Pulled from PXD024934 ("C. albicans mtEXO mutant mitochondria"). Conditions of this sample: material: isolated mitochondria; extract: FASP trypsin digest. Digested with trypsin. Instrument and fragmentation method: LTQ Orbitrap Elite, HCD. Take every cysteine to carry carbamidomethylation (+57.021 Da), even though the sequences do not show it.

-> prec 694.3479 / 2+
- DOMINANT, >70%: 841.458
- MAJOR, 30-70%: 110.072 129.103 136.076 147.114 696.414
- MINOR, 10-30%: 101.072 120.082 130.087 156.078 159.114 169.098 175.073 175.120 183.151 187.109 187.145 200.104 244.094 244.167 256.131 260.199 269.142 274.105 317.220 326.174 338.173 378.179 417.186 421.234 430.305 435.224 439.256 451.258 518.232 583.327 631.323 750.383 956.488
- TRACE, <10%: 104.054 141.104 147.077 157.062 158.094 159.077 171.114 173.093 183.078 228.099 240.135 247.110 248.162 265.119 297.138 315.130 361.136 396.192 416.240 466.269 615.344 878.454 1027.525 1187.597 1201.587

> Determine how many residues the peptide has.
13 residues.

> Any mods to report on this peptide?
No.

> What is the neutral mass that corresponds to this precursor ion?
First m/z − 1.00728, then × 2: 1386.681 Da.

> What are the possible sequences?
1. VSSSADPLLNNDR, very strong

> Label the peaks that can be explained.
158.094: y1-NH3 | 159.114: a2 | 169.098: b2-H2O | 175.120: y1 | 187.109: b2 | 256.131: b3-H2O | 274.105: int SAD | 326.174: int DPL | 361.136: int SSAD | 421.234: y7++ | 439.256: int DPLL | 518.232: y4 | 631.323: y5 | 841.458: y7 | 956.488: y8 | 1027.525: y9 | 1201.587: y11

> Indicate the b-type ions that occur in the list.
b2.

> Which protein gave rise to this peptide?
Nucleoporin (CAALFM_CR00230WA, A0A1D8PRM4), residues 1107 to 1119.

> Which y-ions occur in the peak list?
y1, y4, y5, y7, y8, y9 and y11.